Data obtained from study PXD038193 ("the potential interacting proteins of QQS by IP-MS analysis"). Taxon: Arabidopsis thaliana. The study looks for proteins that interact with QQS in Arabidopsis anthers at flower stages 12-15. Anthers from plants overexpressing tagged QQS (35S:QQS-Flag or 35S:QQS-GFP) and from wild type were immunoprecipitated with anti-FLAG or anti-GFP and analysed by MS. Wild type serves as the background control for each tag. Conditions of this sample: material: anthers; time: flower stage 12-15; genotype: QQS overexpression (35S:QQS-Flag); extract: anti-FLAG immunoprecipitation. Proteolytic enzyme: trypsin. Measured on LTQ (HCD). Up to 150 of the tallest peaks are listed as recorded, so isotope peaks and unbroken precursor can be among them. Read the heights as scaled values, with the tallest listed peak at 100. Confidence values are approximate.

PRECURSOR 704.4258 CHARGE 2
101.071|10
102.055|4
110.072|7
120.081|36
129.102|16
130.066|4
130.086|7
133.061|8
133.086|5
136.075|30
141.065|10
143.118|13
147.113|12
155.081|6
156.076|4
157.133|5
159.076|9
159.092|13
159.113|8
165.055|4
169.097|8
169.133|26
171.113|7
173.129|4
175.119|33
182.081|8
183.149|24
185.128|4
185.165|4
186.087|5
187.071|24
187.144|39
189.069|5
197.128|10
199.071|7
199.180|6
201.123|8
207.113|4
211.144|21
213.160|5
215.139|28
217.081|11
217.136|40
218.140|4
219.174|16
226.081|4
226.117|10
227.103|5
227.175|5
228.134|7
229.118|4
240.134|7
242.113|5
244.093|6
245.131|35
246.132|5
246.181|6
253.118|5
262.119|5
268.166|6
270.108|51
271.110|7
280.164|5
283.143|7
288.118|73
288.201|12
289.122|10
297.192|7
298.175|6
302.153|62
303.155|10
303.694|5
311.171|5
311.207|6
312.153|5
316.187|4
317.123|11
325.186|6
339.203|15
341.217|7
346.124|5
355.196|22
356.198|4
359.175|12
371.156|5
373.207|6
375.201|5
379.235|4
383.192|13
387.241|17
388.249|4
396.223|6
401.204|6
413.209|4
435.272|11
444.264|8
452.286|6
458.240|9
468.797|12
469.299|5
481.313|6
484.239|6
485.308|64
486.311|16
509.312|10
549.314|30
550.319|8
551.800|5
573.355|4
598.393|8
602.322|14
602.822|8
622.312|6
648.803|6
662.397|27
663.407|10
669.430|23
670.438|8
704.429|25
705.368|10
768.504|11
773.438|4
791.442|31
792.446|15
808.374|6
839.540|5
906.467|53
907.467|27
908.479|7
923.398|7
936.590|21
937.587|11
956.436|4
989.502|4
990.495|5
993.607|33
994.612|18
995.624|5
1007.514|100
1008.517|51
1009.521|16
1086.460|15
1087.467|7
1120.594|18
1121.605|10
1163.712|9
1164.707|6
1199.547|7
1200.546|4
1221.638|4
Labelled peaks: y1-H2O (129.102); y1-NH3 (130.086); y1 (147.113); a2 (217.136); a2 isotope (218.140); int(GPA) (226.117); int(GIG) (228.134); int(PAA) (240.134); b2 (245.131); b2 isotope (246.132); y2 (246.181); int(IGP) (268.166); b3 (302.153); b3 isotope (303.155); int(GIGP) (325.186); int(IGPA) (339.203); int(MGIG) (359.175); int(PAVAI) (452.286); y10++ (468.797); y10++ isotope (469.299); y5 (485.308); y5 isotope (486.311); y6 (598.393); y7 (669.430); y7 isotope (670.438); y8 (768.504); y9 (839.540); y10 (936.590); y10 isotope (937.587); y11 (993.607); y11 isotope (994.612); y11 2nd isotope (995.624); y13 (1163.712); y13 isotope (1164.707)
Plausible peptides:
  IMGIGPAVAIPAAVK [99%]
Modified residues: none
Calculated monoisotopic mass: 1406.8319 Da
Precursor mass error: +3.6 ppm
Bond coverage: 11 of 14
From protein: 3-ketoacyl-CoA thiolase 2, peroxisomal (PED1, Q56WD9)
Position in protein: 332-346
Species: Arabidopsis thaliana
Observed mass: 1406.837 Da
Cleavage: one end was not made by the enzyme
Order not shown by the fragments: I1-M2, P11-A13